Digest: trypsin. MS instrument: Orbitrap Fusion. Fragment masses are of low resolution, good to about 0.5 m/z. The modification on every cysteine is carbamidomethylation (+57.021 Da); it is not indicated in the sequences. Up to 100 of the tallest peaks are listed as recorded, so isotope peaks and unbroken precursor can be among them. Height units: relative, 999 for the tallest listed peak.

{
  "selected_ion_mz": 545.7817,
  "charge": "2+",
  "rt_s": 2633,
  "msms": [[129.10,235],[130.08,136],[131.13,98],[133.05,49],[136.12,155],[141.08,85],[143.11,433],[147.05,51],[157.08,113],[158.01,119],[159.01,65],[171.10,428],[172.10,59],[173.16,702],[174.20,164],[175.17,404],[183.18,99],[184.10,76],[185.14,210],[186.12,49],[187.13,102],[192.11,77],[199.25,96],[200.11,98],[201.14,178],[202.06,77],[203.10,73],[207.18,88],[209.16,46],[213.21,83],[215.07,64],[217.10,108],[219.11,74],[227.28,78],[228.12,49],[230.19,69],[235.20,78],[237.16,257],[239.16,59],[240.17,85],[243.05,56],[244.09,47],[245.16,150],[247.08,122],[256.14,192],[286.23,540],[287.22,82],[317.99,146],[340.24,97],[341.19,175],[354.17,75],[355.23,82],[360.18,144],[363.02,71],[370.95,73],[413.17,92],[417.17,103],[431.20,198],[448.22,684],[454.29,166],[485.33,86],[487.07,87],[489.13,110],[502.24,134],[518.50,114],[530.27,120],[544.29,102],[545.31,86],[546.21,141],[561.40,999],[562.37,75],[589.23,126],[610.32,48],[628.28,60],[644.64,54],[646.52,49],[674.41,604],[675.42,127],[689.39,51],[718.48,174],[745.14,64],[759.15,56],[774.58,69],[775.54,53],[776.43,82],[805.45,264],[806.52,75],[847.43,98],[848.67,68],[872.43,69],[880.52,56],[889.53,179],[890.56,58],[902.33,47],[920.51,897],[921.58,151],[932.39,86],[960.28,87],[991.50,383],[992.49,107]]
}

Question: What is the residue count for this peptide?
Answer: It contains 10 residues.

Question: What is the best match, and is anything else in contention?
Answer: VADMLIGSER (99%)

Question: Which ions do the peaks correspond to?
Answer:
143.11 → a(2)
171.10 → b(2)
175.17 → y(1)
286.23 → b(3)
417.17 → b(4)
431.20 → y(4)-NH3
448.22 → y(4)
530.27 → b(5)
561.40 → y(5)
562.37 → y(5) isotope
674.41 → y(6)
675.42 → y(6) isotope
805.45 → y(7)
806.52 → y(7) isotope
920.51 → y(8)
921.58 → y(8) isotope
991.50 → y(9)
992.49 → y(9) isotope

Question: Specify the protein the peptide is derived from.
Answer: Oxidoreductase alpha (Molybdopterin) subunit (MSMEI_4549, I7FQI9), residues 366 to 375; the same sequence is also encoded elsewhere (other genes: 1).

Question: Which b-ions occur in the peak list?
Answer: b2, b3, b4 and b5.

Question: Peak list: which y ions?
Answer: y1, y4, y5, y6, y7, y8 and y9.